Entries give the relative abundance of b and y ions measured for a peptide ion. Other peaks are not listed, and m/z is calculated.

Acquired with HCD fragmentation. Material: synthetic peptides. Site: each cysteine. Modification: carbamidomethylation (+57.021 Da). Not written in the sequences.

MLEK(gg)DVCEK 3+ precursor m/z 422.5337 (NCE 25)
147.113 → 140 <y1>
245.132 → 350 <b2>
268.131 → 30 <y4(2+)>
276.155 → 110 <y2>
308.660 → 30 <b4(2+)>
366.173 → 50 <b5(2+)>
374.174 → 60 <b3>
415.707 → 10 <b6(2+)>
436.186 → 680 <y3>
446.713 → 280 <y6(2+)>
511.235 → 460 <y7(2+)>
535.254 → 380 <y4>
567.777 → 1000 <y8(2+)>
616.312 → 10 <b4>
650.281 → 580 <y5>
731.339 → 40 <b5>
830.408 → 10 <b6>
892.419 → 190 <y6>
1021.462 → 50 <y7>

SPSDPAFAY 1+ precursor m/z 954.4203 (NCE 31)
185.092 → 250 <b2>
387.151 → 1000 <b4>
484.204 → 120 <b5>
555.241 → 590 <b6>
568.277 → 780 <y5>
702.309 → 500 <b7>
773.346 → 330 <b8>

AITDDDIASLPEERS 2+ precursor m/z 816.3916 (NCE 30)
185.128 → 200 <b2>
262.151 → 50 <y2>
286.176 → 70 <b3>
391.194 → 130 <y3>
401.203 → 30 <b4>
516.230 → 30 <b5>
520.236 → 30 <y4>
617.289 → 1000 <y5>
631.257 → 230 <b6>
730.373 → 210 <y6>
744.341 → 60 <b7>
815.378 → 20 <b8>
817.405 → 470 <y7>
888.442 → 720 <y8>
902.410 → 20 <b9>
1001.526 → 140 <y9>
1116.553 → 100 <y10>
1231.580 → 80 <y11>
1346.607 → 100 <y12>
1447.655 → 140 <y13>

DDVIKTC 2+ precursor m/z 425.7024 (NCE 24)
179.048 → 60 <y1>
231.061 → 470 <b2>
280.096 → 200 <y2>
310.675 → 150 <y5(2+)>
330.130 → 200 <b3>
408.191 → 490 <y3>
443.214 → 20 <b4>
521.275 → 1000 <y4>
620.344 → 430 <y5>
672.356 → 10 <b6>
735.371 → 10 <y6>

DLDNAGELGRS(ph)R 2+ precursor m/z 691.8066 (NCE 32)
175.119 → 1000 <y1>
229.118 → 740 <b2>
344.145 → 660 <b3>
458.188 → 390 <b4>
520.238 → 530 <y9(2+)>
529.225 → 310 <b5>
555.240 → 390 <y4>
668.324 → 290 <y5>
854.388 → 740 <y7>
925.425 → 410 <y8>

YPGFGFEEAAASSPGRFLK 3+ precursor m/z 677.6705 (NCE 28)
147.113 → 120 <y1>
260.197 → 20 <y2>
261.123 → 200 <b2>
318.145 → 120 <b3>
359.224 → 260 <y6(2+)>
402.740 → 140 <y7(2+)>
446.256 → 160 <y8(2+)>
465.213 → 100 <b4>
481.775 → 160 <y9(2+)>
517.293 → 80 <y10(2+)>
522.235 → 20 <b5>
552.812 → 60 <y11(2+)>
617.333 → 160 <y12(2+)>
620.388 → 40 <y5>
669.303 → 40 <b6>
681.854 → 120 <y13(2+)>
717.441 → 820 <y6>
755.388 → 120 <y14(2+)>
783.899 → 620 <y15(2+)>
798.346 → 80 <b7>
804.473 → 300 <y7>
812.873 → 20 <b16(2+)>
857.433 → 280 <y16(2+)>
885.944 → 1000 <y17(2+)>
891.505 → 460 <y8>
927.388 → 180 <b8>
934.471 → 420 <y18(2+)>
942.949 → 80 <b18(2+)>
962.542 → 240 <y9>
998.425 → 260 <b9>
1033.579 → 120 <y10>
1069.463 → 220 <b10>
1104.616 → 40 <y11>
1140.500 → 60 <b11>
1233.659 → 20 <y12>

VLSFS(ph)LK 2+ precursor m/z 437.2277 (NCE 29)
147.113 → 300 <y1>
213.160 → 600 <b2>
260.197 → 400 <y2>
661.296 → 1000 <y5>
774.380 → 400 <y6>

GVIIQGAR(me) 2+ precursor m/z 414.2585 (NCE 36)
157.097 → 250 <b2>
189.135 → 550 <y1>
260.172 → 30 <y2>
270.181 → 200 <b3>
279.672 → 20 <y5(2+)>
317.193 → 450 <y3>
445.252 → 1000 <y4>
558.336 → 900 <y5>
671.420 → 360 <y6>

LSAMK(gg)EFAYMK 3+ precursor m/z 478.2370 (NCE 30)
147.113 → 980 <y1>
201.123 → 600 <b2>
272.160 → 220 <b3>
278.153 → 730 <y2>
323.173 → 60 <b5(2+)>
441.217 → 720 <y3>
512.254 → 860 <y4>
515.755 → 250 <y7(2+)>
581.275 → 720 <y8(2+)>
616.794 → 280 <y9(2+)>
659.322 → 1000 <y5>
660.310 → 660 <y10(2+)>
774.381 → 120 <b6>
788.365 → 920 <y6>
1030.503 → 440 <y7>
1161.543 → 130 <y8>

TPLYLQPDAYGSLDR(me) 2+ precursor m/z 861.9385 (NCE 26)
189.135 → 50 <y1>
199.108 → 40 <b2>
312.192 → 140 <b3>
475.255 → 200 <b4>
561.299 → 40 <y5>
588.339 → 190 <b5>
706.346 → 10 <y12(2+)>
716.398 → 310 <b6>
724.362 → 30 <y6>
762.888 → 20 <y13(2+)>
795.400 → 70 <y7>
811.415 → 70 <y14(2+)>
910.427 → 30 <y8>
1007.479 → 1000 <y9>
1135.538 → 320 <y10>
1248.622 → 240 <y11>
1411.685 → 100 <y12>
1524.769 → 40 <y13>

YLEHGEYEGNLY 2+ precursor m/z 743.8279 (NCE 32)
182.081 → 350 <y1>
277.155 → 80 <b2>
295.165 → 180 <y2>
446.695 → 50 <b7(2+)>
539.727 → 40 <b9(2+)>
543.256 → 170 <b4>
596.749 → 50 <b10(2+)>
600.278 → 130 <b5>
653.291 → 110 <b11(2+)>
729.320 → 470 <b6>
892.384 → 390 <b7>
1021.426 → 380 <b8>
1078.448 → 470 <b9>
1192.491 → 1000 <b10>
1305.575 → 60 <b11>

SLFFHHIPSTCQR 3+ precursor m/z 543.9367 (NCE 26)
201.123 → 210 <b2>
303.178 → 20 <y2>
348.192 → 50 <b3>
374.674 → 820 <y6(2+)>
385.193 → 70 <b6(2+)>
431.216 → 30 <y7(2+)>
441.735 → 120 <b7(2+)>
463.208 → 30 <y3>
490.261 → 20 <b8(2+)>
499.745 → 60 <y8(2+)>
564.256 → 80 <y4>
568.275 → 220 <y9(2+)>
632.319 → 40 <b5>
641.809 → 240 <y10(2+)>
651.288 → 130 <y5>
715.343 → 1000 <y11(2+)>
748.341 → 950 <y6>
769.378 → 360 <b6>
771.885 → 30 <y12(2+)>
861.425 → 80 <y7>
882.462 → 220 <b7>
998.484 → 80 <y8>

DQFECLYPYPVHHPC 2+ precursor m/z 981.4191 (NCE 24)
179.048 → 20 <y1>
244.093 → 120 <b2>
276.101 → 200 <y2>
391.161 → 60 <b3>
413.160 → 50 <y3>
520.204 → 90 <b4>
550.219 → 100 <y4>
680.234 → 100 <b5>
721.821 → 40 <y11(2+)>
746.340 → 300 <y6>
786.342 → 50 <y12(2+)>
793.319 → 210 <b6>
843.872 → 40 <b13(2+)>
859.876 → 100 <y13(2+)>
892.398 → 30 <b14(2+)>
909.404 → 30 <y7>
923.906 → 70 <y14(2+)>
956.382 → 270 <b7>
1006.456 → 1000 <y8>
1053.435 → 20 <b8>
1169.520 → 360 <y9>
1216.498 → 60 <b9>
1282.604 → 80 <y10>
1412.619 → 10 <b11>
1442.634 → 100 <y11>
1549.678 → 20 <b12>
1571.677 → 40 <y12>
1686.737 → 90 <b13>
1718.745 → 20 <y13>